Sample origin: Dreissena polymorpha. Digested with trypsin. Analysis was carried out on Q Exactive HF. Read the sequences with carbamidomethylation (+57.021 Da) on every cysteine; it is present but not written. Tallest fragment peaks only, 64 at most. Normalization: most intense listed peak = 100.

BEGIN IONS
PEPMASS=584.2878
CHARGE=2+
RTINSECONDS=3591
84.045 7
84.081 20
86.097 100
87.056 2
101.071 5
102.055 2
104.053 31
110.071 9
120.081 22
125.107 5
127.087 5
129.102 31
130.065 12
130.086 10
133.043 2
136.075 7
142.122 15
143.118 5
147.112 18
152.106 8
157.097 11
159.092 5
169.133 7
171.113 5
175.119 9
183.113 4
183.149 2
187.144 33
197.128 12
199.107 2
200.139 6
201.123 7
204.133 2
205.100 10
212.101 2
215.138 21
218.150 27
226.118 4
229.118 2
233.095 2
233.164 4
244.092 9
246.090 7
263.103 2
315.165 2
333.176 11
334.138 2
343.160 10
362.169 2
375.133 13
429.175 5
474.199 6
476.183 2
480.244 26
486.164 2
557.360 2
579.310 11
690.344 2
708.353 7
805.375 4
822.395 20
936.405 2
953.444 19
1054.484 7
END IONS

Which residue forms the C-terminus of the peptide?
Lysine (K).

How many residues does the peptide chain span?
10 residues in total.

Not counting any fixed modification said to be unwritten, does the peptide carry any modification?
No.

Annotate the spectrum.
84.045 = Imm-E-H2O | 84.081 = Imm-K-NH3 | 86.097 = Imm-L/I | 87.056 = Imm-N | 102.055 = Imm-E | 104.053 = Imm-M | 120.081 = Imm-F | 129.102 = y1-H2O | 130.086 = y1-NH3 | 147.112 = y1 | 187.144 = a2 | 197.128 = b2-H2O | 200.139 = y2-H2O | 201.123 = y2-NH3 | 205.100 = internal TM-CO | 215.138 = b2 | 218.150 = y2 | 229.118 = internal EV | 233.095 = internal TM | 244.092 = internal NE | 246.090 = internal MN | 263.103 = internal FD | 315.165 = y3-H2O | 333.176 = y3 | 334.138 = internal FDA | 343.160 = internal NEV | 362.169 = internal VFD | 375.133 = internal MNE | 474.199 = internal MNEV | 480.244 = y4 | 579.310 = y5 | 690.344 = y6-H2O | 708.353 = y6 | 805.375 = y7-NH3 | 822.395 = y7 | 936.405 = y8-NH3 | 953.444 = y8 | 1054.484 = y9

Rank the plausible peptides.
#1 LTMNEVFDAK, probability 99%

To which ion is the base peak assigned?
At m/z 86.097: Imm-L/I, corresponding to the immonium ion of leucine or isoleucine.

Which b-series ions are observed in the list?
b2.

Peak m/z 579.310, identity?
The peak at m/z 579.310 comes from y5, that is, the last 5 residues (VFDAK), charge 1+.

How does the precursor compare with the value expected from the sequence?
Computed m/z 584.2894, giving -2.7 ppm error.